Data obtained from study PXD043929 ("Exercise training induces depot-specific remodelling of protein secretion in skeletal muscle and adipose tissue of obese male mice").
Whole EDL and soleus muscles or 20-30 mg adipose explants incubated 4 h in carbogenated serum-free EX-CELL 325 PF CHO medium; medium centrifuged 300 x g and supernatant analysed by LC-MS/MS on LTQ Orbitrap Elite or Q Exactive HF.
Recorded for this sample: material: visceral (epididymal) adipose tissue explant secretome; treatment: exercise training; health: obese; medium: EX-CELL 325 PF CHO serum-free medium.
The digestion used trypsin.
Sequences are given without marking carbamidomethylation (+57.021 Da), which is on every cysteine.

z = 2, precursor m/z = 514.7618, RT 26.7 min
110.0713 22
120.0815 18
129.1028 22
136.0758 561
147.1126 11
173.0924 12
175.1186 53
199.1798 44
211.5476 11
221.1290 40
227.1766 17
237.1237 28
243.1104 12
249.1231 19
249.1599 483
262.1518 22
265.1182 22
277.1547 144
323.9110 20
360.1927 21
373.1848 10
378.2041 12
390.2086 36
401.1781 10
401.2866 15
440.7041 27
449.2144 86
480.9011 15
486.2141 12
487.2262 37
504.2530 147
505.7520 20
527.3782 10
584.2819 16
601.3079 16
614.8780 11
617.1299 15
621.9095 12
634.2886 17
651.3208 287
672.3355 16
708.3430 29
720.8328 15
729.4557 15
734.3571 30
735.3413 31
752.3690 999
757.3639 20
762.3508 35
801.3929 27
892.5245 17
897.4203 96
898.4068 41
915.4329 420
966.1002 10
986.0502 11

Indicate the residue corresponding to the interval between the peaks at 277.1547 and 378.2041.
Observed difference: 101.0494. Matching residue: threonine (T). Residue mass: 101.0477.

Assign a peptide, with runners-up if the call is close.
IYTFNQSR
Match confidence: firm, 99%

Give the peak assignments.
F immonium at 120.0815, Y immonium at 136.0758, y1 at 175.1186, internal TF-CO at 221.1290, internal YT-CO at 237.1237, internal NQ at 243.1104, internal TF at 249.1231, a2 at 249.1599, y2 at 262.1518, internal YT at 265.1182, b2 at 277.1547, b3-H2O at 360.1927, y3-NH3 at 373.1848, b3 at 378.2041, y3 at 390.2086, y7-H2O++ at 449.2144, y4-NH3 at 487.2262, y4 at 504.2530, prec-H2O++ at 505.7520, y5-NH3 at 634.2886, y5 at 651.3208, y6-H2O at 734.3571, y6-NH3 at 735.3413, y6 at 752.3690, y7-H2O at 897.4203, y7-NH3 at 898.4068, y7 at 915.4329